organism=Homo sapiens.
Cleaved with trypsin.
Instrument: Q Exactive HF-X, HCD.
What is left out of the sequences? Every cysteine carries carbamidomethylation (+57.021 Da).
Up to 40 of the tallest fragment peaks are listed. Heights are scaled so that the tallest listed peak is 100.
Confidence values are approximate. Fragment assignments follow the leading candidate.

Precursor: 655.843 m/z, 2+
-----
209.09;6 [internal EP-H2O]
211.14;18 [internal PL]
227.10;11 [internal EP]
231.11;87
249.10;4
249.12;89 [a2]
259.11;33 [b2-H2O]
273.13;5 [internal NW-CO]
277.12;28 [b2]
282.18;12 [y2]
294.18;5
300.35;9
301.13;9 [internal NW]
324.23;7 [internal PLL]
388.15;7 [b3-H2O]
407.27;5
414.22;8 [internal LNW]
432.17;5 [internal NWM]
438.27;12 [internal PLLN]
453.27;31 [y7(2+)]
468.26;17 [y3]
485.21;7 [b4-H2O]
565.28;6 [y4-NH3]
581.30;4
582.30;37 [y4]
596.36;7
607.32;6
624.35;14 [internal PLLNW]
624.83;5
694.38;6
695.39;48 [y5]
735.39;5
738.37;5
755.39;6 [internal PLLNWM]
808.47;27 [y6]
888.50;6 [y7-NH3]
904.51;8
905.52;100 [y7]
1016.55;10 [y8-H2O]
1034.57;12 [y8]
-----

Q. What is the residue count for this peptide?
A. The peptide is 10 residues long.

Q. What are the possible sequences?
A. {"EFEPLLNWMK(+4)": "99%"}

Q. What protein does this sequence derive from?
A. Endoplasmin (HSP90B1, P14625), residues 614 to 623.

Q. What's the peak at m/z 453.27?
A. The peak at m/z 453.27 belongs to y7(2+), i.e. the last 7 residues (PLLNWMK), charge 2+.